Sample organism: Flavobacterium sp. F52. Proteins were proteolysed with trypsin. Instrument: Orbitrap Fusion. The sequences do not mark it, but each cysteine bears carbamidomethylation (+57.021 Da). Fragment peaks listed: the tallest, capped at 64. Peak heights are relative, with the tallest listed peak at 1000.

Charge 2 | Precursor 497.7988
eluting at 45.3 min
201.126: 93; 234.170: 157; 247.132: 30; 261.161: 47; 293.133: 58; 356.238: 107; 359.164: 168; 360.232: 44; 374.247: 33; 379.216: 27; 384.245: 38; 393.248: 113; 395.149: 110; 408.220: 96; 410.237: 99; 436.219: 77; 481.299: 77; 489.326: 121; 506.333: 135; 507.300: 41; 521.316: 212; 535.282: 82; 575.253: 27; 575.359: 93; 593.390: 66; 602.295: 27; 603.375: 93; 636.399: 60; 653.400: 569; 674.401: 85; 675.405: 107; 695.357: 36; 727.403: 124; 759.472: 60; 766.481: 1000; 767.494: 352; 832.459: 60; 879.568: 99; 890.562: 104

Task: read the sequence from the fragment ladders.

Precursor record: m/z 497.7988 | charge 2+ | neutral mass 993.583 Da.

y series (read from the C-terminus; start 19.018, water plus a proton):
y? 393.248: +374.230 = an open gap
y? 506.333: +113.085 = L/I
y? 653.400: +147.067 = F
y? 766.481: +113.081 = L/I
y? 879.568: +113.087 = L/I
Remainder from the last y ion to MH+: 115.02 = D

So far the sequence reads DLLFL<374.230>, with masses in place of the unread parts. Read L as L or I.

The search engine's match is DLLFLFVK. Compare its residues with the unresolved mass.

FVK accounts for the 374.230 gap (calc. 374.232).
Its calculated mass is 993.590 Da, and the precursor gives 993.583.

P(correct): 99%
Peak labels:
261.161	int LF
393.248	y3
506.333	y4
653.400	y5
766.481	y6
879.568	y7